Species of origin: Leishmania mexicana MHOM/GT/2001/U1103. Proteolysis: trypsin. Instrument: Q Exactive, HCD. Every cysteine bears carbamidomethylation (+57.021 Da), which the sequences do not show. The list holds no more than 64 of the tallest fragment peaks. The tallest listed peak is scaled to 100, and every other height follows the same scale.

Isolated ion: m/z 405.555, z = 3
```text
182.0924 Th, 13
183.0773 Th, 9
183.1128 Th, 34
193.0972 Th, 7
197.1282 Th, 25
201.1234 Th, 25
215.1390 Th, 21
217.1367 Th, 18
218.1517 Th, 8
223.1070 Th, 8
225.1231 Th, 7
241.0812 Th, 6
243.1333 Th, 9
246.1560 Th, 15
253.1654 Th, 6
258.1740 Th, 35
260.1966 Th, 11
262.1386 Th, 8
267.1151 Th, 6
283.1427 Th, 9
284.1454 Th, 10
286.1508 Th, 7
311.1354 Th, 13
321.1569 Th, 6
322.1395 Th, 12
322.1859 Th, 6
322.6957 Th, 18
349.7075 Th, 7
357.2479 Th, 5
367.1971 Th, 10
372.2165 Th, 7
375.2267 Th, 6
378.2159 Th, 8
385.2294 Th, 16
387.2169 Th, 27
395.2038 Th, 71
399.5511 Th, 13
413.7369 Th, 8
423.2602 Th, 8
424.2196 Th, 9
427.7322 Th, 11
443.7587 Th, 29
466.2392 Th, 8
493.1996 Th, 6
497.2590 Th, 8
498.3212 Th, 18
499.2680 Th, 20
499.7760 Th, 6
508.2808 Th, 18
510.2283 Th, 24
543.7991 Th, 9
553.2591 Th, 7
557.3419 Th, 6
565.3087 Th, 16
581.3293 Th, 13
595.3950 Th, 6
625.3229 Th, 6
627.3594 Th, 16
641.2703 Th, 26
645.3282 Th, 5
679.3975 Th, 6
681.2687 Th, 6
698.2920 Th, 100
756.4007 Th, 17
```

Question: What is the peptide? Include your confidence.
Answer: QAELEELRAR, 99%

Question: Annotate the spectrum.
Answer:
  258.17 y4^2
  443.76 y7^2
  387.22 y6^2
  322.70 y5^2
  508.28 y8^2
  756.40 y6-17
  385.23 y3-17
  627.36 y5-17
  246.16 y2
  182.09 b2-18
  399.55 precursor-18^3
  311.14 b3-18
  543.80 y9^2
  183.08 b2-17
  424.22 b4-18
  378.22 y6-18^2
  553.26 b5-18

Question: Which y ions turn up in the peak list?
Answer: y2, y4, y5, y6, y7, y8 and y9.

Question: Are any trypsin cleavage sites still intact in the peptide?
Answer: It contains 1, located after R8.

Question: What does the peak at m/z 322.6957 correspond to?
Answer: m/z 322.6957 is y5^2: the last 5 residues (ELRAR), charge 2+.